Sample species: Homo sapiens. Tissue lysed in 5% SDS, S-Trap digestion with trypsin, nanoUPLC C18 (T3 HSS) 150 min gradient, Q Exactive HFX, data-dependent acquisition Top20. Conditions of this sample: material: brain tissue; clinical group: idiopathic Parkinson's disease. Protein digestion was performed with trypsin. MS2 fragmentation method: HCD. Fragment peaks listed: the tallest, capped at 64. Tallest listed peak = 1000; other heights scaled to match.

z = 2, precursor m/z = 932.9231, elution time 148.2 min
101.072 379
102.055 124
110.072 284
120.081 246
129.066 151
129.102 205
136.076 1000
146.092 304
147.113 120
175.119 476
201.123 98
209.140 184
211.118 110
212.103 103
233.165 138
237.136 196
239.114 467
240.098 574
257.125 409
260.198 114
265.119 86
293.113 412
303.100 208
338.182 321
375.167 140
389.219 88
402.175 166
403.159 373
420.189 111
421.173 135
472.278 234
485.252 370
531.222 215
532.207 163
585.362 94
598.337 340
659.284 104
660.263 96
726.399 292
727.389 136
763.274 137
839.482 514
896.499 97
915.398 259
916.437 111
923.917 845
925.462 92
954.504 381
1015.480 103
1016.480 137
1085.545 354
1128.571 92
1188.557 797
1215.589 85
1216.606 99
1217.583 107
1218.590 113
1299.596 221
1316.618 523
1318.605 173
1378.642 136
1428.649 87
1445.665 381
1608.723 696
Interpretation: QQYEQCMDLQLFYR
Estimated probability: 0.99
Mods: none
Formula: C82H121N21O25S2
Calculated mass: 1863.8284 Da
Error: +1.7 ppm
Share of listed intensity explained: 72%
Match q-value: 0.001
Stretches of unproven order: none
Assigned peaks:
m/z 175.119: y1
m/z 338.182: y2
m/z 485.252: y3
m/z 598.337: y4
m/z 726.399: y5
m/z 839.482: y6
m/z 954.504: y7
m/z 1085.545: y8
m/z 1188.557: y9
m/z 1316.618: y10
m/z 1445.665: y11
m/z 1608.723: y12
m/z 257.125: b2
m/z 420.189: b3
m/z 1299.596: y10-NH3
m/z 239.114: b2-H2O
m/z 240.098: b2-NH3
m/z 402.175: b3-H2O
m/z 403.159: b3-NH3
m/z 531.222: b4-H2O
m/z 532.207: b4-NH3
m/z 659.284: b5-H2O
m/z 660.263: b5-NH3
m/z 763.274: b6-NH3
m/z 101.072: a1
m/z 923.917: precursor-H2O++
m/z 265.119: int(YE-CO)
m/z 293.113: int(YE)
m/z 389.219: int(QLF)
m/z 421.173: int(QYE)
m/z 102.055: imm(E)
m/z 120.081: imm(F)
m/z 136.076: imm(Y)